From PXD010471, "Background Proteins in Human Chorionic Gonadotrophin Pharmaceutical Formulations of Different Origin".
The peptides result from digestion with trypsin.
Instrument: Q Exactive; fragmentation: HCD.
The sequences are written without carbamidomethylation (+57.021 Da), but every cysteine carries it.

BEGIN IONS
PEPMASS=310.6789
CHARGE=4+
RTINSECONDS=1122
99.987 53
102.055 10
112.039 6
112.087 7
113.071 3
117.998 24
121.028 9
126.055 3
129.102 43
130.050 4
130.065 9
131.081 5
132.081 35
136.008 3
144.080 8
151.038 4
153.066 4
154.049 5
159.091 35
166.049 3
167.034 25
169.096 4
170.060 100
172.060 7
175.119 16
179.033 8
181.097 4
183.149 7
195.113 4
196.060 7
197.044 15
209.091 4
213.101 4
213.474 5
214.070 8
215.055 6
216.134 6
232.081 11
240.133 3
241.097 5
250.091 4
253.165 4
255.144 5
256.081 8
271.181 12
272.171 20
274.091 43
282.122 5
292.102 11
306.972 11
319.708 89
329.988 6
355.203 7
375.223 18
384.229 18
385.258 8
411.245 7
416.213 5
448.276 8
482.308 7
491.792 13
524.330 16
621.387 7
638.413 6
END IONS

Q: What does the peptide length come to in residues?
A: 10 residues.

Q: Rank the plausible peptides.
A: WASKEPLRPR (0.99)

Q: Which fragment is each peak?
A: 319.708 (y5++), 159.091 (Imm-W), 272.171 (y2), 375.223 (y6-H2O++), 384.229 (y6++), 524.330 (y4-NH3), 175.119 (y1), 491.792 (y8++), 271.181 (y4++), 102.055 (Imm-E), 448.276 (y7++), 621.387 (y5-NH3), 411.245 (y3-NH3), 112.087 (Imm-R-NH3), 638.413 (y5), 213.474 (y5+++), 416.213 (ASKE internal), 255.144 (y2-NH3)

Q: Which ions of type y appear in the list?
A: y1, y2, y4, y5, y6, y7 and y8.

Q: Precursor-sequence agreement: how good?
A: Using the theoretical m/z of 310.6794, one obtains an error of -1.5 ppm.